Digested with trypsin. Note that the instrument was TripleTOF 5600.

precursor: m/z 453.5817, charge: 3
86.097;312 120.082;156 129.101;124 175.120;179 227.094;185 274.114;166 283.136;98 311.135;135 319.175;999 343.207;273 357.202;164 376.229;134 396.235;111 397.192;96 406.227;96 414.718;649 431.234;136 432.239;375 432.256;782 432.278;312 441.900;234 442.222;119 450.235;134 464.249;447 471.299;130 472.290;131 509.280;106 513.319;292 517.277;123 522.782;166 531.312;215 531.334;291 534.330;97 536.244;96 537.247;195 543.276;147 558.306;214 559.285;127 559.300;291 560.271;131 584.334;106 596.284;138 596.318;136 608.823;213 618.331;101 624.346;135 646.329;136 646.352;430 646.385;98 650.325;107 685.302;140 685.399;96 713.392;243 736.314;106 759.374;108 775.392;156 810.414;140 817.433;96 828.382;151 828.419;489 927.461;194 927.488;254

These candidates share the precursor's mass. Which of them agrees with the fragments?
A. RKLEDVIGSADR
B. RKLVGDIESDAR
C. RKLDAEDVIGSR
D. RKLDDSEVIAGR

Pick C, RKLDAEDVIGSR. Counting the matched b and y ions gives 2 for A, 1 for B, 13 for C and 2 for D.

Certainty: high
Peak annotations: 86.097 -> L/I immonium, 175.120 -> y1, 319.175 -> y3, 357.202 -> b6(2+), 414.718 -> b7(2+), 432.256 -> y4, 464.249 -> b8(2+), 513.319 -> b4, 531.334 -> y5, 646.352 -> y6, 685.399 -> a6, 713.392 -> b6, 775.392 -> y7, 810.414 -> b7-H2O, 828.419 -> b7, 927.488 -> b8